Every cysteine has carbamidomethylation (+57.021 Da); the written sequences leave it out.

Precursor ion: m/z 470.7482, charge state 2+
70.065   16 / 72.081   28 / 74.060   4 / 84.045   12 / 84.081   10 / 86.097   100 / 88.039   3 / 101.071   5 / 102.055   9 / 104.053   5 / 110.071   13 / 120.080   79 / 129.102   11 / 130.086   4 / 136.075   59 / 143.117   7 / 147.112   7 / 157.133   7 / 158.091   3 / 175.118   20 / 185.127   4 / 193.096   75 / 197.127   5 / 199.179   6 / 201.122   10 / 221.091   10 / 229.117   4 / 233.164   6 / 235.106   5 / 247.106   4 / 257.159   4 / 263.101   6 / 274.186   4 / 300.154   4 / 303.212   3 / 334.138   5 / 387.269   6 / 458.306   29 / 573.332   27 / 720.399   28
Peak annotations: {"175.118": "y1 +R", "274.186": "y2 +V", "387.269": "y3 +L", "458.306": "y4 +A", "573.332": "y5 +D", "720.399": "y6 +F", "221.091": "b2 +GY", "158.091": "y1-17", "257.159": "y2-17", "193.096": "a2", "157.133": "internal-AL-28", "185.127": "internal-AL", "235.106": "internal-FD-28", "263.101": "internal-FD", "300.154": "internal-DAL", "334.138": "internal-FDA", "72.081": "V immonium", "86.097": "L/I immonium", "88.039": "D immonium", "120.080": "F immonium", "136.075": "Y immonium"}
Peptide call: GYFDALVR (near certain)
Modified residues: none
Formula: C44H65N11O12
Error: +0.5 ppm
Intensity explained: 78%
Bonds covered: 6 of 7
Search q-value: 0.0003
Precursor neutral mass: 939.482 Da

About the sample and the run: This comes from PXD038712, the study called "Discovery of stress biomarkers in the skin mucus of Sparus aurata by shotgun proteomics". The specimen is from Sparus aurata. Digest: trypsin. The experiment used Q Exactive as its mass spectrometer.